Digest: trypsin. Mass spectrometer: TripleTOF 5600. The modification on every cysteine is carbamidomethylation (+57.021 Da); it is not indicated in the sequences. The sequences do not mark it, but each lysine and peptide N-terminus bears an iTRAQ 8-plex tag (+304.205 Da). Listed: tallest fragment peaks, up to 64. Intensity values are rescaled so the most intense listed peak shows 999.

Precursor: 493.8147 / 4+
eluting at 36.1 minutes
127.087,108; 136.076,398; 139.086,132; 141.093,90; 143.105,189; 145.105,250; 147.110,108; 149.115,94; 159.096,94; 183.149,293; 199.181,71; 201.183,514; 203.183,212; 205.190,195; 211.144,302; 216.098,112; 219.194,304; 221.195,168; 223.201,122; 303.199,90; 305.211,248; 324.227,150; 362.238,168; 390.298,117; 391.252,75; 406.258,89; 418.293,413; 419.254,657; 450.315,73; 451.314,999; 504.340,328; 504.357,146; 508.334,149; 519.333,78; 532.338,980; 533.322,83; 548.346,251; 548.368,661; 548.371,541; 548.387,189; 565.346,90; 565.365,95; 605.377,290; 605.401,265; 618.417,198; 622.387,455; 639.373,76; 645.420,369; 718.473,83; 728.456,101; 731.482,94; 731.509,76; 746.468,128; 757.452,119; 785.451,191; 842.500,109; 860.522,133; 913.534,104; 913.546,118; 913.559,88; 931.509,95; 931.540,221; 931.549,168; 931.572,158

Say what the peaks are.
| m/z | ion |
|---|---|
| 183.149 | internal PL-28 |
| 211.144 | internal PL |
| 216.098 | internal TN |
| 303.199 | y3(2+) |
| 305.211 | cleaved tag |
| 324.227 | internal PLL |
| 362.238 | b1 |
| 419.254 | b2 |
| 451.314 | y1 |
| 504.340 | a3 |
| 532.338 | b3 |
| 548.371 | y2 |
| 605.377 | y9-17(2+) |
| 645.420 | b4 |
| 718.473 | y4 |
| 728.456 | b5-18 |
| 746.468 | b5 |
| 842.500 | b6-18 |
| 860.522 | b6 |
| 913.546 | b7-18 |
| 931.549 | b7 |

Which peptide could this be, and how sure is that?
GGLLTNAPLLLGPK - near certain, 99%

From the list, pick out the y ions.
y1, y2, y3 and y4.

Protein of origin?
Mitochondrial ribosomal protein S2 (A0ABI7VU65), residues 365 to 378 (other genes whose proteins hold it: 2).

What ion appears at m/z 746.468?
That's b5 at m/z 746.468, in other words the first 5 residues (GGLLT), charge 1+.